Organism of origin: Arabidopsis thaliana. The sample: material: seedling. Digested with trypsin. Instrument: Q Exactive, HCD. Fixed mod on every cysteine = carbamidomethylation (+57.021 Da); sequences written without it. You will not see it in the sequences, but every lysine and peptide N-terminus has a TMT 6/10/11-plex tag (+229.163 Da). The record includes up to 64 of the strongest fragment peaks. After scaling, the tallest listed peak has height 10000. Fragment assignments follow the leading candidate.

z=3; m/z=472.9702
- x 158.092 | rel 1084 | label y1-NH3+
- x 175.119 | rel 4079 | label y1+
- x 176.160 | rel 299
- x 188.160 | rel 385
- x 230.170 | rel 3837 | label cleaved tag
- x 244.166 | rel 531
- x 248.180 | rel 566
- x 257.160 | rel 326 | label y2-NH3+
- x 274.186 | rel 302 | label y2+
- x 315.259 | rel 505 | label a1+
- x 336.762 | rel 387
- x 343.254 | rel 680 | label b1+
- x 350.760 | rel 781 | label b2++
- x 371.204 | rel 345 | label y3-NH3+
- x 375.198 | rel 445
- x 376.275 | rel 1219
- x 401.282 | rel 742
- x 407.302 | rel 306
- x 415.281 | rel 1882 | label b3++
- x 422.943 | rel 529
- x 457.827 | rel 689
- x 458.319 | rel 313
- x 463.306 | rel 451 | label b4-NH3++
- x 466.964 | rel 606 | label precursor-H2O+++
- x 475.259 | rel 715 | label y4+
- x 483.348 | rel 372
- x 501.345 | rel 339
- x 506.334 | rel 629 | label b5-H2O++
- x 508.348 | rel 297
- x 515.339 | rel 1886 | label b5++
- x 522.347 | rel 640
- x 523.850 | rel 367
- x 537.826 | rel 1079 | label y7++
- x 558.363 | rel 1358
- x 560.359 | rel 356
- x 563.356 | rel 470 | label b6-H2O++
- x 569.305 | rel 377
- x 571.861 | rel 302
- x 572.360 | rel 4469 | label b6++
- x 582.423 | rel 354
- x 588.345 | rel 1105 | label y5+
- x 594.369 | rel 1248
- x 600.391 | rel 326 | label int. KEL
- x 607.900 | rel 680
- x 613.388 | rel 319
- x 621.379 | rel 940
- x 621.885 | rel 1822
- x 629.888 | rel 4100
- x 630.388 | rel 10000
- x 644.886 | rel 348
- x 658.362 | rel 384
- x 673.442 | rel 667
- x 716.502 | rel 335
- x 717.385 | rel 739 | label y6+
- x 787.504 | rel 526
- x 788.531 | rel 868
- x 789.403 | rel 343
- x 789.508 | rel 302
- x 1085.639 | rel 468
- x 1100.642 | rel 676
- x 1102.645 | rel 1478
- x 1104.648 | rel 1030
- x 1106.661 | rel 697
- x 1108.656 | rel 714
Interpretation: LKELSNVR
Reliability: 99%
Elemental formula: C57[13C]8H115N15[15N]2O17; Calculated monoisotopic mass: 1415.8866 Da; Precursor mass error: +1.5 ppm; Share of listed intensity explained: 40%; Observed mass: 1415.889 Da